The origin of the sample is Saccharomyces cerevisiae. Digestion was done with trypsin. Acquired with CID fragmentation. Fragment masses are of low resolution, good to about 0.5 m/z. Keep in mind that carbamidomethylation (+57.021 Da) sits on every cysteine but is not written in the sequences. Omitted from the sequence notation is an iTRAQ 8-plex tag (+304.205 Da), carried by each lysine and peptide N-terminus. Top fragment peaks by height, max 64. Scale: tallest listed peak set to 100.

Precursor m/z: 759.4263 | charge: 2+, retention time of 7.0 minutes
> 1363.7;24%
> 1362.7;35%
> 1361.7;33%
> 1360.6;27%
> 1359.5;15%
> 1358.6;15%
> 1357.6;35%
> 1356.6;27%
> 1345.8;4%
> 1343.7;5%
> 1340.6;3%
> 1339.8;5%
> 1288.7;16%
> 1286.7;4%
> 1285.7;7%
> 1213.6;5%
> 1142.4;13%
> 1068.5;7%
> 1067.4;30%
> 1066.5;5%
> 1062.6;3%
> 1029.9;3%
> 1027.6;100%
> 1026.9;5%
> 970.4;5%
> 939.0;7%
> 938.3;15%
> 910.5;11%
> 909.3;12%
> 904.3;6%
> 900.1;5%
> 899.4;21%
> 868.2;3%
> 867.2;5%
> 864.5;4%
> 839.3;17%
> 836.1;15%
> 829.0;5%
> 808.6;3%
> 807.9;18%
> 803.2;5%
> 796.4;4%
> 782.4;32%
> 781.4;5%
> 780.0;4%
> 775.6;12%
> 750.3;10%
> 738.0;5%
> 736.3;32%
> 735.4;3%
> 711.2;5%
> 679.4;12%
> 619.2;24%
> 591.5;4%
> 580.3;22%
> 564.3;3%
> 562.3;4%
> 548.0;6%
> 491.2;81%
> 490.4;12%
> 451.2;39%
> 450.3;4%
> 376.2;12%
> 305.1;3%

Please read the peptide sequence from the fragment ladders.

The neutral mass calculated from the precursor m/z 759.4263 and charge 2+ is 1516.838 Da.

y series, C-terminal residue first, counted from water plus a proton (19.018):
y1 451.2: +432.2 = K(+304.21)
y2 580.3: +129.1 = E
y3 679.4: +99.1 = V
y4 736.3: +56.9 = G
y5 899.4: +163.1 = Y
y6 970.4: +71.0 = A
y7 1027.6: +57.2 = G
y8 1142.4: +114.8 = D
Difference between MH+ and the last y ion: 375.4 = A with the terminal +304.21

b series, read from the N-terminus, beginning at a proton (1.007):
b1 376.2: +375.2 = A with the terminal +304.21
b2 491.2: +115.0 = D
b? 619.2: +128.0 = a gap (could be Q, or A + G, in either order)
b? 782.4: +163.2 = Y
b? 839.3: +56.9 = G
b? 938.3: +99.0 = V
b? 1067.4: +129.1 = E
Difference between MH+ less water and the last b ion: 432.4 = K(+304.21)

This spectrum was matched to ADGAYGVEK, which has a computed mass of 1516.835 Da.

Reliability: 0.99
Peak assignments:
  376.2 b1
  450.3 y5(2+)
  451.2 y1
  491.2 b2
  562.3 y2-H2O
  580.3 y2
  619.2 b4
  679.4 y3
  736.3 y4
  750.3 precursor-H2O(2+)
  782.4 b5
  839.3 b6
  899.4 y5
  938.3 b7
  970.4 y6
  1027.6 y7
  1067.4 b8
  1068.5 b8 isotope
  1142.4 y8